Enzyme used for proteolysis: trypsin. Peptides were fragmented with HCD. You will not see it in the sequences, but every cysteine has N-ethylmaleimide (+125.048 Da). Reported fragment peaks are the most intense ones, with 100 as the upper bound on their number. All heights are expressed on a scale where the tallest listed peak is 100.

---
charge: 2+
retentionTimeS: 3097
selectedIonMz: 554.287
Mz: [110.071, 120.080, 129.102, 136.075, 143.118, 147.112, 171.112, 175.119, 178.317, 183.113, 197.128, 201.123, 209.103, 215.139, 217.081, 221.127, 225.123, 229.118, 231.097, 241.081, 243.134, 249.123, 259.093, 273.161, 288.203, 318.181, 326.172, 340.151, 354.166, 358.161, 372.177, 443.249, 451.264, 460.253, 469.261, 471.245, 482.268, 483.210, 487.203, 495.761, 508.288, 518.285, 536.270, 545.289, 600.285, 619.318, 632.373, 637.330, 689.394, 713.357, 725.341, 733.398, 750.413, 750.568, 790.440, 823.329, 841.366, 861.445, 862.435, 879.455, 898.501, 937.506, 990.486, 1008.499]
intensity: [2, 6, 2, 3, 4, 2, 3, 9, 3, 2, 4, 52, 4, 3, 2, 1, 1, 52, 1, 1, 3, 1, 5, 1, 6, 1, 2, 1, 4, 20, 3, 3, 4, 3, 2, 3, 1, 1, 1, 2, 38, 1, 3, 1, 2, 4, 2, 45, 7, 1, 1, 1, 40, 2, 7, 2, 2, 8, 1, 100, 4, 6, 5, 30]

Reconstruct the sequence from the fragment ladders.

With m/z 554.287 and charge 2+, the precursor has a neutral mass of 1106.559 Da.

We read the y series from the C-terminus, starting from water plus a proton (19.018):
y1 175.119: +156.101 = R
y2 288.203: +113.084 = L/I
y3 451.264: +163.061 = Y
y4 508.288: +57.024 = G
y5 637.330: +129.042 = E
y6 750.413: +113.083 = L/I
y7 879.455: +129.042 = E
y8 1008.499: +129.044 = E
Remainder from the last y ion to MH+: 99.07 = V

b ladder (N-terminus first), start = proton (1.007):
b2 229.118: +228.111 = possibly D + L/I, or E + V, or M + P
b3 358.161: +129.043 = E
b4 471.245: +113.084 = L/I
b5 600.285: +129.040 = E

The peptide matched here is VEELEGYLR; its mass is calculated as 1106.561 Da. These steps cannot tell L from I.

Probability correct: 99%
Fragment matches:
175.119 → y1
288.203 → y2
451.264 → y3
508.288 → y4
637.330 → y5
750.413 → y6
879.455 → y7
1008.499 → y8
229.118 → b2
358.161 → b3
471.245 → b4
600.285 → b5
619.318 → y5-H2O
861.445 → y7-H2O
862.435 → y7-NH3
990.486 → y8-H2O
340.151 → b3-H2O
201.123 → a2
443.249 → a4
215.139 → int(EL-CO)
225.123 → int(EL-H2O)
231.097 → int(EE-CO)
241.081 → int(EE-H2O)
243.134 → int(EL)
259.093 → int(EE)
354.166 → int(EEL-H2O)
372.177 → int(EEL)
136.075 → imm(Y)
Likely also present: VAFTGSTLVGR/2 at m/z 554.31, with b2 171.112, b3 318.181, y6 632.373, y7 689.394, y8 790.440, y9 937.506